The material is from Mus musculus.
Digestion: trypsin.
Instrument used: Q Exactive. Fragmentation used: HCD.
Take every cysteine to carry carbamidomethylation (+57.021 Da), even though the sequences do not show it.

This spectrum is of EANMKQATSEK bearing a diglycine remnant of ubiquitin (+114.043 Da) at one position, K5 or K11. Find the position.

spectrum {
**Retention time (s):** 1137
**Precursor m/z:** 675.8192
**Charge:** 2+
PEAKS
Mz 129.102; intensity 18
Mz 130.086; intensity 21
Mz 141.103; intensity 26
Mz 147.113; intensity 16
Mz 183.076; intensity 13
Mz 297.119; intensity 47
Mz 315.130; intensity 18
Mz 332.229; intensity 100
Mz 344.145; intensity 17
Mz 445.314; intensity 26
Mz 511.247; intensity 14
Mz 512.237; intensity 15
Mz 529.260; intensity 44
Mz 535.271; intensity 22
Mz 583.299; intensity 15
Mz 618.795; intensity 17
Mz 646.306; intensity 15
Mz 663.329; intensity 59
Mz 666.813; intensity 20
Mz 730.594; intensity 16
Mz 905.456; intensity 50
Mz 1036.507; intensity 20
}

K5 is the modified position, so the peptide reads EANMK(+114.04)QATSEK. Judged by y1 at 147.113, y5 at 535.271 and y6 at 663.329, the fit is to K5 and not to K11.

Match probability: 0.99
Annotation:
  129.102 y1-H2O
  130.086 y1-NH3
  147.113 y1
  183.076 b2-H2O
  297.119 b3-H2O
  315.130 b3
  535.271 y5
  646.306 y6-NH3
  663.329 y6
  666.813 p-H2O++
  1036.507 y8